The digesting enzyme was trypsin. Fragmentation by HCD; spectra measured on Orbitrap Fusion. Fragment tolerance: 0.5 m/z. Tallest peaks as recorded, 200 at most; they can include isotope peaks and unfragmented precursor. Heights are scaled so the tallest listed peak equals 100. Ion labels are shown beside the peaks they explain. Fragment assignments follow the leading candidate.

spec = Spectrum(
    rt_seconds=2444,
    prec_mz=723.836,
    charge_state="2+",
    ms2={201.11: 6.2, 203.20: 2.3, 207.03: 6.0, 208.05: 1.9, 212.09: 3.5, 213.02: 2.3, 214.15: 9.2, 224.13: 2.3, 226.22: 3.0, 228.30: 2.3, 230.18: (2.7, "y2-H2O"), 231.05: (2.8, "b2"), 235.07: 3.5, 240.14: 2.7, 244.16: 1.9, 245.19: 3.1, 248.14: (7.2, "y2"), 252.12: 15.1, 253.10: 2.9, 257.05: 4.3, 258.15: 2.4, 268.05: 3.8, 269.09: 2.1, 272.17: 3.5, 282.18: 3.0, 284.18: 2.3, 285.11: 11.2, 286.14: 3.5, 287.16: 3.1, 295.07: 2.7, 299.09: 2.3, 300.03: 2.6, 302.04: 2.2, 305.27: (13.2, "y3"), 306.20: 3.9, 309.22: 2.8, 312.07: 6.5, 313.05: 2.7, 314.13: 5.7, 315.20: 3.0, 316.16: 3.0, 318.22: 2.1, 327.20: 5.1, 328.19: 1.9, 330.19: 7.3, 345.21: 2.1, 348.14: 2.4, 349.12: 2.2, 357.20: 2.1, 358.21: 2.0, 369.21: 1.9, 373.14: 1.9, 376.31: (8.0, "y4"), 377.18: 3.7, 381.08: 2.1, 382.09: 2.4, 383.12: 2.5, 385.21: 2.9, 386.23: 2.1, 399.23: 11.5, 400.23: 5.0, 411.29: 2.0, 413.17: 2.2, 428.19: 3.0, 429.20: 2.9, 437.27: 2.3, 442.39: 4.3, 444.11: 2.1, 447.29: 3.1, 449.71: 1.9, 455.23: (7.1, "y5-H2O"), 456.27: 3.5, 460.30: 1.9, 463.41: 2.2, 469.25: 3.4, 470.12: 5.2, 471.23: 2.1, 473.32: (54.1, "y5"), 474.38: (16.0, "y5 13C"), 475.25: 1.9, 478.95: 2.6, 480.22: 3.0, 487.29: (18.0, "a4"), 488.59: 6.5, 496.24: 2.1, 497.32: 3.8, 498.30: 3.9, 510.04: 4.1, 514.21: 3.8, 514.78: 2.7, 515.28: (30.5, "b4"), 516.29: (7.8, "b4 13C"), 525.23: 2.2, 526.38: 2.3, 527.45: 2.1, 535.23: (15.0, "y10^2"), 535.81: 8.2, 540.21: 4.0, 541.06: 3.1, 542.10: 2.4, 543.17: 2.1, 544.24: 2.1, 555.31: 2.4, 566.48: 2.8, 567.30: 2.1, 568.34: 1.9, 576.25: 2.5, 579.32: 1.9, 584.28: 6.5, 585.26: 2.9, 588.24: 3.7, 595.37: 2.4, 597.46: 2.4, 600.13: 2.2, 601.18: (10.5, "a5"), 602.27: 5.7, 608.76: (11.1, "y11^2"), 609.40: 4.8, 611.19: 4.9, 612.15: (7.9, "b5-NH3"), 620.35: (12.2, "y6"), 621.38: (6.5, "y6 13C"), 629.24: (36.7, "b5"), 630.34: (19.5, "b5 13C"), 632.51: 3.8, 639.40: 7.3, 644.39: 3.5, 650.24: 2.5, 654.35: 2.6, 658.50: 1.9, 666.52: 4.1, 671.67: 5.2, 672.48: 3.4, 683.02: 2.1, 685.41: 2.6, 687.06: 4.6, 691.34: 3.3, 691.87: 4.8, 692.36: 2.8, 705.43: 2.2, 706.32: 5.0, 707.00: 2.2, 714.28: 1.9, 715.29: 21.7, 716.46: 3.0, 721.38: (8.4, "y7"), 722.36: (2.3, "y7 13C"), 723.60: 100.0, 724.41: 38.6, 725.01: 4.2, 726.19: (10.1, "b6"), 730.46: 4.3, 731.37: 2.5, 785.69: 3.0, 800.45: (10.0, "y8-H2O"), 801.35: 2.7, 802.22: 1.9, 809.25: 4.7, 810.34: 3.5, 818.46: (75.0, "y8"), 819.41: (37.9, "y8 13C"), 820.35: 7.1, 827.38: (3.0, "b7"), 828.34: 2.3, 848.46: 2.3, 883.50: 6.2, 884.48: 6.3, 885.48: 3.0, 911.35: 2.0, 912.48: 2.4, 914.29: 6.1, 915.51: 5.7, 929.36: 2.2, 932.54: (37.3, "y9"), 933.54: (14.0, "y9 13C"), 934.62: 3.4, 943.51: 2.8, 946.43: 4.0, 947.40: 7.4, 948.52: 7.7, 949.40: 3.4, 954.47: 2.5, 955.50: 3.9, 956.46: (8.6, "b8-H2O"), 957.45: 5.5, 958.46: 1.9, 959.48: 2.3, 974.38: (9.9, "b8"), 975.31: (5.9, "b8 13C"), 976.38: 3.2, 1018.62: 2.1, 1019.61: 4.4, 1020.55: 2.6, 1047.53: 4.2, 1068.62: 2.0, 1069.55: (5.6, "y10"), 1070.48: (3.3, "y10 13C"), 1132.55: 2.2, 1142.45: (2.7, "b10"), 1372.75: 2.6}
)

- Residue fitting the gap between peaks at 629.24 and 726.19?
  The gap amounts to 96.95; the matching residue is proline (P) at residue mass 97.05.

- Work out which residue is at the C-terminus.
  Lysine, written K.

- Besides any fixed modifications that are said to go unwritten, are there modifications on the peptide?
  Modifications to report: none.

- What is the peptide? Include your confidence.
  DDFHNPTFPAGTK
Est. probability: 99%
Other possibilities: nothing close

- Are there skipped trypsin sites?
  None present.